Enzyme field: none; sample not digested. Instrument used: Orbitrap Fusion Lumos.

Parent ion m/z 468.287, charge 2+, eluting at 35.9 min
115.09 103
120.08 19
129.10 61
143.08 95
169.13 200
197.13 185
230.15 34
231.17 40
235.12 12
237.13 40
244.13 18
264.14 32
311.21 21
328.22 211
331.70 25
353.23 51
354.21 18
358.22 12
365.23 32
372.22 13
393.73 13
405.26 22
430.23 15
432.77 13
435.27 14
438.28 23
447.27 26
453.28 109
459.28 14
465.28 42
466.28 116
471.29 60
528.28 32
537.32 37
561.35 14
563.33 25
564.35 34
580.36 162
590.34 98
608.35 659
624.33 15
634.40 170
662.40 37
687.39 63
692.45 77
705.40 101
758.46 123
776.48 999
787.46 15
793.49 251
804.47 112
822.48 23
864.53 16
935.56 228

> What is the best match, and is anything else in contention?
AATKVHPVI
Certainty: 99%

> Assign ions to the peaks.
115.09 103 a2
120.08 19 ?
129.10 61 ?
143.08 95 b2
169.13 200 internal PV-CO
197.13 185 internal PV
230.15 34 internal TK
231.17 40 y2
235.12 12 internal HP
237.13 40 internal VH
244.13 18 b3
264.14 32 ?
311.21 21 ?
328.22 211 y3
331.70 25 ?
353.23 51 ?
354.21 18 b4-H2O
358.22 12 ?
365.23 32 internal KVH
372.22 13 b4
393.73 13 b8-H2O^2
405.26 22 ?
430.23 15 ?
432.77 13 y8^2
435.27 14 ?
438.28 23 ?
447.27 26 y4-H2O
453.28 109 b5-H2O
459.28 14 parent-H2O^2
465.28 42 y4
466.28 116 internal TKVH
471.29 60 b5
528.28 32 ?
537.32 37 ?
561.35 14 ?
563.33 25 ?
564.35 34 y5
580.36 162 a6
590.34 98 b6-H2O
608.35 659 b6
624.33 15 ?
634.40 170 ?
662.40 37 ?
687.39 63 b7-H2O
692.45 77 y6
705.40 101 b7
758.46 123 ?
776.48 999 a8
787.46 15 ?
793.49 251 y7
804.47 112 b8
822.48 23 ?
864.53 16 y8
935.56 228 parent

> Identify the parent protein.
Spatacsin (SPG11, Q96JI7), residues 1585 to 1593.

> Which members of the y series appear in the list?
y2, y3, y4, y5, y6, y7 and y8.